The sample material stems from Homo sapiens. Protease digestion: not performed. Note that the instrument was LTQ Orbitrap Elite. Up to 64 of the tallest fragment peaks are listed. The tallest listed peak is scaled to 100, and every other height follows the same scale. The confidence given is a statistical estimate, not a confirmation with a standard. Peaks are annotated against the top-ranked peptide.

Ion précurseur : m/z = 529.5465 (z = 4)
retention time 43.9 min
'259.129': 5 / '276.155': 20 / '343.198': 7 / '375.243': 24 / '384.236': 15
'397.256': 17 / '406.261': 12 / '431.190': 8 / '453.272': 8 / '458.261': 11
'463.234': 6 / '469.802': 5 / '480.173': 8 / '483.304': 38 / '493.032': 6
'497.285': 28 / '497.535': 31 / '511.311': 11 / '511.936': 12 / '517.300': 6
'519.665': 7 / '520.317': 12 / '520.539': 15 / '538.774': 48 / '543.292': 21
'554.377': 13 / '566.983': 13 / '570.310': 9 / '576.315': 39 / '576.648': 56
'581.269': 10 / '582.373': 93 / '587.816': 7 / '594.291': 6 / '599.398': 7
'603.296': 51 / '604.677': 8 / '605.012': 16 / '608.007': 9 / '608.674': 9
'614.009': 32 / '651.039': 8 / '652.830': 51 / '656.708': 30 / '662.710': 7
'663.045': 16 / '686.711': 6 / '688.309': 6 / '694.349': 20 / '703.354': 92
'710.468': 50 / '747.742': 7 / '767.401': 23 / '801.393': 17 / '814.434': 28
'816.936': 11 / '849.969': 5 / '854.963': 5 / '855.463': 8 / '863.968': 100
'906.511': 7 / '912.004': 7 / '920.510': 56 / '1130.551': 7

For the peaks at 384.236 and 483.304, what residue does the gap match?
With a residue mass of 99.068, valine (V) matches the gap of 99.068.

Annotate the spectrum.
276.155 y2 +KE, 538.774 y9++, 603.296 y10++ +E, 652.830 y11++ +V, 703.354 y12++ +T, 767.401 y13++ +K, 511.936 y13+++, 816.936 y14++ +V, 384.236 b3 +RNI, 483.304 b4 +V, 582.373 b5 +V, 710.468 b6 +K, 406.261 b7++ +T, 520.317 b9++ +VE, 814.434 b14++, 543.292 b14+++, 863.968 b15++ +V, 576.315 b15+++, 920.510 b16++ +I, 614.009 b16+++, 656.708 b17+++ +K, 259.129 y2-NH3, 594.291 y10-H2O++, 694.349 y12-H2O++, 397.256 b7-H2O++, 511.311 b9-H2O++, 854.963 b15-H2O++, 912.004 b16-NH3++, 554.377 a5, 458.261 internal KTVE, 576.648 b15+++ isotope, 855.463 b15-H2O++ isotope

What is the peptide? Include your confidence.
RNIVVKTVEMRDGEVIKE (99%)

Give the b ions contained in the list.
b3, b4, b5, b6, b7, b9, b14, b15, b16 and b17.

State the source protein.
Glial fibrillary acidic protein (GFAP, P14136), residues 406 to 423.